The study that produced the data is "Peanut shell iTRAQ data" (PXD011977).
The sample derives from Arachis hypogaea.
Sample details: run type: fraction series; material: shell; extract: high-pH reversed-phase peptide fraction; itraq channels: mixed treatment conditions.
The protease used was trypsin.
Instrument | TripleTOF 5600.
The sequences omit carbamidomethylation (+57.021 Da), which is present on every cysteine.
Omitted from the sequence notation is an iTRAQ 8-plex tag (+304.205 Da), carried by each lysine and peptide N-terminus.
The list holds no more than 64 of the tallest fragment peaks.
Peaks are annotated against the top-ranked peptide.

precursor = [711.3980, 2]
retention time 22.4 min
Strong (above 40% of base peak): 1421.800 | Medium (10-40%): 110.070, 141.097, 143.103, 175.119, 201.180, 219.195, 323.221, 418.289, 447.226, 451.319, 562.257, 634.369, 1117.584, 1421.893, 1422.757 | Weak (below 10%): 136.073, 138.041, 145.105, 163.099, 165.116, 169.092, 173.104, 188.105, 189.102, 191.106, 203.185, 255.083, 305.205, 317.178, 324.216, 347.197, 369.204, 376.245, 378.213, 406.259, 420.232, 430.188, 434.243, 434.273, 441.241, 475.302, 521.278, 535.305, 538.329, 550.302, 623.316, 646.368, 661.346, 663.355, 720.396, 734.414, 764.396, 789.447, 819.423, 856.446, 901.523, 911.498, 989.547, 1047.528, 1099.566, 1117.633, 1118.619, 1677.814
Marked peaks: 175.119 -> y1 | 447.226 -> y4 | 562.257 -> y5 | 901.523 -> y8 | 521.278 -> b2 | 634.369 -> b3 | 406.259 -> a1
Leading candidate: ESLLIDASNR
Confidence in the match: 90%
Monoisotopic mass: 1420.7829 Da | Explained intensity: 11% | Residues the ladder does not order: E1-S2, A7-N9